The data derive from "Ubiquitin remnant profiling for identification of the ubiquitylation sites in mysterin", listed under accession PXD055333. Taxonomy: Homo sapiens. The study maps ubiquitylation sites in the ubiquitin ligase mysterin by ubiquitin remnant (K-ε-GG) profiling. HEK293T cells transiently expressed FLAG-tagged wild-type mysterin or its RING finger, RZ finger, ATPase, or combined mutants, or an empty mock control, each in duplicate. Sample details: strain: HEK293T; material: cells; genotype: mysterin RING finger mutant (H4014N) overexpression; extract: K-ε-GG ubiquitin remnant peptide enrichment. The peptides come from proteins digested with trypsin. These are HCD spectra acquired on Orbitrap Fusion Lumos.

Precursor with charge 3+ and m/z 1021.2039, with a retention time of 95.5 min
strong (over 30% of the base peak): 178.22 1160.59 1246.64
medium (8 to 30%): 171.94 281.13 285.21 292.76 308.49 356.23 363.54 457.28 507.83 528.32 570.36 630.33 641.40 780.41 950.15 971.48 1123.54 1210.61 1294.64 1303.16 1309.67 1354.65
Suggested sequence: TLK(+114.04)LATPTYGDLNHLVSATMSGVTTSLR
Conf.: strong
Mods: a diglycine remnant of ubiquitin on K3 | Chemical formula: C132H221N37O44S | Theoretical neutral mass: 3060.5914 Da | Bond coverage: 7 of 27 | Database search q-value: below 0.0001 | Source protein: Tubulin beta-3 chain (TUBB3, Q13509) | Residues: 214-241 | Measured neutral mass: 3060.590 Da
Peak labels:
y22++: 1160.59
y24++: 1246.64
y12+: 1210.61
b3+: 457.28
y25++: 1303.16
y13+: 1309.67
b5+: 641.40
y15++: 780.41
int K(+114.04)LAT: 528.32
y19-NH3++: 971.48
int LK(+114.04): 356.23
y25-NH3++: 1294.64
b4+: 570.36